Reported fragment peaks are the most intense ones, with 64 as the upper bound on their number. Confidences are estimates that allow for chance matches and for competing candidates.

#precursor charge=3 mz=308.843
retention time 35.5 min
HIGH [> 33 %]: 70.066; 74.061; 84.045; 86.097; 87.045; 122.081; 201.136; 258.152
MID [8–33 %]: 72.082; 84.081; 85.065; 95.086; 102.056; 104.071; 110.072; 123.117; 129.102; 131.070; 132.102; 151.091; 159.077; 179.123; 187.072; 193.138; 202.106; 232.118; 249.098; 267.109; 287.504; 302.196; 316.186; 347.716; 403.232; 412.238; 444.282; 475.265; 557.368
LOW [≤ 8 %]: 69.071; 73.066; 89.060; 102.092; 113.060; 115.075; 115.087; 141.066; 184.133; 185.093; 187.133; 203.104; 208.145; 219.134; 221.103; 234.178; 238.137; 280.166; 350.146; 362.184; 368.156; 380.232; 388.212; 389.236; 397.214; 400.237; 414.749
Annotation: 132.102: y1, 219.134: y2, 316.186: y3, 444.282: y4, 557.368: y5, 347.716: y6(2+), 412.238: y7(2+), 368.156: b3, 397.214: b7(2+), 403.232: y7-18(2+), 350.146: b3-18, 232.118: b4-18(2+), 388.212: b7-18(2+), 74.061: a1, 203.104: a2, 70.066: P immonium, 84.045: E-18 immonium, 84.081: K-17 immonium, 86.097: L/I immonium, 102.056: E immonium, 110.072: H immonium
Best match: TEHIKPSL [99%]
Calculated mass: 923.5076 Da
Explained intensity: 41%
From protein: HAUS augmin-like complex subunit 6 (HAUS6, Q7Z4H7)
Position in protein: 889-896
Precursor neutral mass: 923.507 Da
Order taken from the database: none

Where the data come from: Material from Homo sapiens was analysed. Experimental condition: strain: HMy2.C1R transfected with HLA-B*40:02; material: B lymphoblastoid cells; extract: HLA class I-bound peptides (W6/32 immunoaffinity, acid elution). Take into account that no protease digestion was applied to these peptides. Recorded with HCD fragmentation (instrument: Q Exactive).